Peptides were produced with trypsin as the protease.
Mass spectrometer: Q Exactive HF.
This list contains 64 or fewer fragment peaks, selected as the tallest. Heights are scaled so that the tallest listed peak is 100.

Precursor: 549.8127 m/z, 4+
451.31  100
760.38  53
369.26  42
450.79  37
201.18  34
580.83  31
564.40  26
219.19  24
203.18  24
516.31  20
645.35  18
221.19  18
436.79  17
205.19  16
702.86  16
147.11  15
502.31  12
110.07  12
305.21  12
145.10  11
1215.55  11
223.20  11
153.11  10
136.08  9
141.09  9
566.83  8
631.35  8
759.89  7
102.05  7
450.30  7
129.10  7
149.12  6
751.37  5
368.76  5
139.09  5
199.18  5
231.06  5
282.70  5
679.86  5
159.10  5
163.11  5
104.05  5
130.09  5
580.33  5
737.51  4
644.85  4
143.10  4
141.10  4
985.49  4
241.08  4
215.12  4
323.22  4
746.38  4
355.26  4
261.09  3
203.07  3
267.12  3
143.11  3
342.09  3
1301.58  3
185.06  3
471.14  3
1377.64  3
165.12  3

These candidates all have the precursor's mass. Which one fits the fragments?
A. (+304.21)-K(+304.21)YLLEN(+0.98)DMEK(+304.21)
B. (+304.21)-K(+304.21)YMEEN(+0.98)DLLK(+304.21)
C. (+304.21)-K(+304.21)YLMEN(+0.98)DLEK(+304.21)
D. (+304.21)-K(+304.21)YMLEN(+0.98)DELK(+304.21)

Answer: B, (+304.21)-K(+304.21)YMEEN(+0.98)DLLK(+304.21). Series b and y, matched ions: 4 for A, 11 for B, 4 for C and 7 for D.

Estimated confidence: 0.99
Peak annotations: 451.31 -> y(1)+; 564.40 -> y(2)+; 282.70 -> y(2)++; 737.51 -> b(1)+; 369.26 -> b(1)++; 450.79 -> b(2)++; 516.31 -> b(3)++; 580.83 -> b(4)++; 645.35 -> b(5)++; 702.86 -> b(6)++; 760.38 -> b(7)++; 751.37 -> b(7)-H2O++; 203.07 -> int(N(+0.98)D-CO); 231.06 -> int(N(+0.98)D); 261.09 -> int(ME); 102.05 -> Imm-E; 104.05 -> Imm-M; 136.08 -> Imm-Y; 305.21 -> intact tag